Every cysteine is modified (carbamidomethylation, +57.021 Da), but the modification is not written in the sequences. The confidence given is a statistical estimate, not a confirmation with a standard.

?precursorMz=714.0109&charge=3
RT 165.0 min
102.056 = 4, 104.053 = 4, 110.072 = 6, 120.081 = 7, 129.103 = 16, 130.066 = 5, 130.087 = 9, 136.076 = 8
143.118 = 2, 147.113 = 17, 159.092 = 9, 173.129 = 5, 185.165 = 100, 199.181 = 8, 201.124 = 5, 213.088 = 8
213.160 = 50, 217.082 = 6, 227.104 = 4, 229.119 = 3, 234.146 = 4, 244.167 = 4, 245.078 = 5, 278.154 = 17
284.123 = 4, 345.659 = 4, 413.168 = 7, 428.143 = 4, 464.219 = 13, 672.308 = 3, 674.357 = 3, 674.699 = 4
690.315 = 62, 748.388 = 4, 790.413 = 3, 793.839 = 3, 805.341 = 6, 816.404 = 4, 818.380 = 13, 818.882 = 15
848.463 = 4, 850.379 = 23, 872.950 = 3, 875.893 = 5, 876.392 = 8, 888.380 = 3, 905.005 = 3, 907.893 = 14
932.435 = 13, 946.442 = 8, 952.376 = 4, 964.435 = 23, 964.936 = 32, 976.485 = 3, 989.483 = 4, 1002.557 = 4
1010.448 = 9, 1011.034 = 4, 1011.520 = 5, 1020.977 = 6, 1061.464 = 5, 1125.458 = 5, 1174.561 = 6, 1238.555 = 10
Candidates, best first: {"VLIDIREYWM(ox)DPEGEMK": "99%"}
Molecular formula: C95H146N22O30S2
Theoretical neutral mass: 2139.0017 Da
Precursor mass error: +4.3 ppm
Bonds covered: 12 of 16
Neutral mass: 2139.011 Da
Order taken from the database: R6-Y8, P12-E13, G14-E15
Peak identities: 147.113 -> y1, 278.154 -> y2, 464.219 -> y4, 690.315 -> y6, 345.659 -> y6^2, 805.341 -> y7, 952.376 -> y8, 793.839 -> y12^2, 850.379 -> y13^2, 907.893 -> y14^2, 964.435 -> y15^2, 1020.977 -> y16^2, 213.160 -> b2, 1002.557 -> b8, 129.103 -> y1-H2O, 130.087 -> y1-NH3, 672.308 -> y6-H2O, 888.380 -> y8-CH4SO, 818.380 -> y13-CH4SO^2, 875.893 -> y14-CH4SO^2, 932.435 -> y15-CH4SO^2, 185.165 -> a2, 201.124 -> internal-ID-CO, 213.088 -> internal-DP, 227.104 -> internal-PE, 229.119 -> internal-ID, 284.123 -> internal-PEG, 413.168 -> internal-PEGE, 102.056 -> imm. E, 104.053 -> imm. M, 136.076 -> imm. Y, 159.092 -> imm. W, 818.882 -> y13-CH4SO^2 13C, 876.392 -> y14-CH4SO^2 13C, 964.936 -> y15^2 13C

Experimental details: Species of origin: Homo sapiens. Sample details: method: Q Exactive, LC-MS/MS. Peptides were generated by digestion with trypsin. Precursors were fragmented using HCD.